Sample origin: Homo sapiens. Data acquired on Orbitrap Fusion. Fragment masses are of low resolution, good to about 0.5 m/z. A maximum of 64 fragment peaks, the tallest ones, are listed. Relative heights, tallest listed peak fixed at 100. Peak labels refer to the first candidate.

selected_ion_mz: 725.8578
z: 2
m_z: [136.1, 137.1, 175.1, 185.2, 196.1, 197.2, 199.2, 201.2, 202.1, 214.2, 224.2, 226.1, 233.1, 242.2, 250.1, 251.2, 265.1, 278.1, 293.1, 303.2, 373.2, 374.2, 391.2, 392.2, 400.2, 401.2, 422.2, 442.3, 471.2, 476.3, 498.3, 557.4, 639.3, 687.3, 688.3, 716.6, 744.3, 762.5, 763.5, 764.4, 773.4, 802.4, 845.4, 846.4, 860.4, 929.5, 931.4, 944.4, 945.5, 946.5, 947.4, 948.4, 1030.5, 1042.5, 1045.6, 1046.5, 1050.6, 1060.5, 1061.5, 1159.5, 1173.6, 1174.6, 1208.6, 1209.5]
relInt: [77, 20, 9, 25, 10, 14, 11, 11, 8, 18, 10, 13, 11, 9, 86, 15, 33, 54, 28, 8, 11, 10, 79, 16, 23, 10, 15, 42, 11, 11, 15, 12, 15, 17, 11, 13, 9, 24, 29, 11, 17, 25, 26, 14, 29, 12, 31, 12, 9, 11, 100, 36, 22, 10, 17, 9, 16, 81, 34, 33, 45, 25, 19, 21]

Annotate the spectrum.
y1 +R(+10.01): 185.2
y4 +GTV: 442.3
y5 +D: 557.4
y7 +SE: 773.4
y8 +S: 860.4
y9 +S: 947.4
y10 +L: 1060.5
y11 +L: 1173.6
b2 +NY: 278.1
b3 +L: 391.2
y9-H2O: 929.5
y10-H2O: 1042.5
b3-H2O: 373.2
a2: 250.1
a4: 476.3
immonium Y: 136.1
b3 isotope: 392.2
y9 isotope: 948.4
y10 isotope: 1061.5
y11 isotope: 1174.6

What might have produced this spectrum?
NYLLSSSEDGTVR(+10.01)
Posterior probability: 99%